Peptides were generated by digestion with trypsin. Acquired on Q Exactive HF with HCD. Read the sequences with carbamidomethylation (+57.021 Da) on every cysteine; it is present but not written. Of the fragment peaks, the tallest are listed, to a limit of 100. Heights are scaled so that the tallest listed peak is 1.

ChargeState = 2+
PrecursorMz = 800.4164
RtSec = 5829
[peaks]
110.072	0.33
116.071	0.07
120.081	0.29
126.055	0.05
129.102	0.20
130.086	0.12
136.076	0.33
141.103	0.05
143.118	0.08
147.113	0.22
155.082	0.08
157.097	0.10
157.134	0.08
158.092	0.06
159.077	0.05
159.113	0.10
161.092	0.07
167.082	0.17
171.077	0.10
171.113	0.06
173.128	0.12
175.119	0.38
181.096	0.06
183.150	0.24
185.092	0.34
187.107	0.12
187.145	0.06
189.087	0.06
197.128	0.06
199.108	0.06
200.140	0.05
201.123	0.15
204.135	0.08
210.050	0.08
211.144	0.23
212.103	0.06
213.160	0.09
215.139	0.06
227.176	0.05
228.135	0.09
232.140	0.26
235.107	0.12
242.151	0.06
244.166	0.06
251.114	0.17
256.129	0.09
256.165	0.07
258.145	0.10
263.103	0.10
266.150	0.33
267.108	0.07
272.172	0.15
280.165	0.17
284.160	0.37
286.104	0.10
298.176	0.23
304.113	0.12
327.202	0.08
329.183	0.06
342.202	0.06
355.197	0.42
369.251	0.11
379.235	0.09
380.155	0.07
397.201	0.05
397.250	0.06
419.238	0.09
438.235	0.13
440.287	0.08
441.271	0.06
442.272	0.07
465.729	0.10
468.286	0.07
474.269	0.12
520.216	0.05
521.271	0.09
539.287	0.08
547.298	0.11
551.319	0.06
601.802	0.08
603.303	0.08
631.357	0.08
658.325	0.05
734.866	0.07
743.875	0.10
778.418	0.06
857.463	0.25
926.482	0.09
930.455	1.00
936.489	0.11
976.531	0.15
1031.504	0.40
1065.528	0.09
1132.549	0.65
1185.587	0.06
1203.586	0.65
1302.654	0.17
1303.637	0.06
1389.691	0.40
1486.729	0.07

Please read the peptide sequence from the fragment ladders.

Neutral mass 1598.818 Da (precursor m/z 800.4164, 2+).

y series, C-terminal end first, starting from the mass of water plus a proton (19.018):
y1 175.119: +156.101 = R
y2 232.140: +57.021 = G
y4 474.269: +242.129 = maybe E + L/I, or K + N; order not shown
y5 603.303: +129.034 = E
y 930.455: +327.152 = an unread stretch
y 1031.504: +101.049 = T
y 1132.549: +101.045 = T
y 1203.586: +71.037 = A
y 1302.654: +99.068 = V
y 1389.691: +87.037 = S
y 1486.729: +97.038 = P
Last y ion to whole peptide (MH+): 113.10 = L/I

b ladder (N-terminus first), start = proton (1.007):
b2 211.144: +210.137 = maybe L/I + P; order not shown
b3 298.176: +87.032 = S
b4 397.250: +99.074 = V
b5 468.286: +71.036 = A

The steps fix LPSVATT{327.152}E{242.129}GR, where a mass stands for residues that they leave open. I and L are not distinguished.

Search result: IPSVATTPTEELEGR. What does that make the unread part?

327.152 = PTE (calculated 327.143)
242.129 = LE (calculated 242.127)
The whole peptide comes to 1598.815 Da, against 1598.818 measured.

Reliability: 99%
Fragment ions:
  158.09 y1-NH3
  175.12 y1
  183.15 a2
  211.14 b2
  232.14 y2
  258.15 int(SVA)
  266.15 int(PSV-H2O)
  280.17 b3-H2O
  284.16 int(PSV)
  298.18 b3
  355.20 int(PSVA)
  369.25 a4
  379.24 b4-H2O
  397.25 b4
  440.29 a5
  465.73 y8²⁺
  468.29 b5
  474.27 y4
  551.32 b6-H2O
  603.30 y5
  734.87 y14-H2O²⁺
  743.88 y14²⁺
  930.46 y8
  1031.50 y9
  1132.55 y10
  1185.59 y11-H2O
  1203.59 y11
  1302.65 y12
  1389.69 y13
  1486.73 y14